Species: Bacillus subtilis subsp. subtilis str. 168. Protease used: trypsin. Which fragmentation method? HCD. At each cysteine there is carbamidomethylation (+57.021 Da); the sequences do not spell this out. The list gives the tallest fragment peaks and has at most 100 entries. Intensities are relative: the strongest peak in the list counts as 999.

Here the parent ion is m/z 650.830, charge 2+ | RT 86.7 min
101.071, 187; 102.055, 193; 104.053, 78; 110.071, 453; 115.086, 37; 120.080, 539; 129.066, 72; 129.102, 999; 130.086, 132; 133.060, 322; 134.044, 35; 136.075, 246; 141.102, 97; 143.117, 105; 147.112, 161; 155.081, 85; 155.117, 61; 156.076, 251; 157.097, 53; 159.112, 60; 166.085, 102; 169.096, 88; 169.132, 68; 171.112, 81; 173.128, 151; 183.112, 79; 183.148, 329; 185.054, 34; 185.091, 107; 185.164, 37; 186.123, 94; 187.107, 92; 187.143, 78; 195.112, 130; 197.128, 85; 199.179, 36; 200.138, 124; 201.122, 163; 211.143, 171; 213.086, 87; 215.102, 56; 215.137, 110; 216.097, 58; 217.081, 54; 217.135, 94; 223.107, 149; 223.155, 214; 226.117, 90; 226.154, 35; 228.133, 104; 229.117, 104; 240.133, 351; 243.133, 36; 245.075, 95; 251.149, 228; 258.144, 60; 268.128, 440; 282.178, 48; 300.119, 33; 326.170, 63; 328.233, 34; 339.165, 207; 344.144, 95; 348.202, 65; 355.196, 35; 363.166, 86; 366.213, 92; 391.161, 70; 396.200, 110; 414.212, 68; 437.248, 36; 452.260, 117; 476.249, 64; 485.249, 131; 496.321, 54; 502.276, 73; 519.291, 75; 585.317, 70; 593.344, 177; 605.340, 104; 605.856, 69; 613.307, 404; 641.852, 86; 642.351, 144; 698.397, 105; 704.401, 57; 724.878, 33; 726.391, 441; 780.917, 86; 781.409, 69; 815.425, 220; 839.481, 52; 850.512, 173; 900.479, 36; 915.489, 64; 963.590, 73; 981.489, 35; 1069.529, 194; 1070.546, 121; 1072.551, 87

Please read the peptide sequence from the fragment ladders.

Charge 2+ and m/z 650.830 put the neutral mass of the precursor at 1299.645 Da.

Here is the b series, read from the N-terminus and starting from a proton (1.007):
b2 251.149: +250.142 = possibly H + L/I (order not shown)
b3 414.212: +163.063 = Y
b4 485.249: +71.037 = A
b5 613.307: +128.058 = Q
b6 726.391: +113.084 = L/I
b7 839.481: +113.090 = L/I
b9 1069.529: +230.048 = a gap consistent with D + D
Last b ion to whole peptide (MH+, less water): 213.11 = possibly G + R, or N + V (order not shown)

These steps get as far as [250.142]YAQLL[230.048][213.11], leaving the gaps open. L is written for L/I.

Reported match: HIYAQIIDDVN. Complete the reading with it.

- HI: calculated 250.143, observed 250.142
- DD: calculated 230.054, observed 230.048
- VN: calculated 213.111, observed 213.11
Calculated mass 1299.646 Da; observed 1299.645 Da.

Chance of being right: 99%
Assignments: {"101.071": "imm. Q", "110.071": "imm. H", "133.060": "y1", "136.075": "imm. Y", "215.102": "y2-NH3", "223.155": "a2", "251.149": "b2", "344.144": "int IDD", "363.166": "int YAQ", "396.200": "b3-H2O", "414.212": "b3", "476.249": "int IYAQ", "485.249": "b4", "585.317": "a5", "613.307": "b5", "698.397": "a6", "726.391": "b6", "839.481": "b7", "1069.529": "b9"}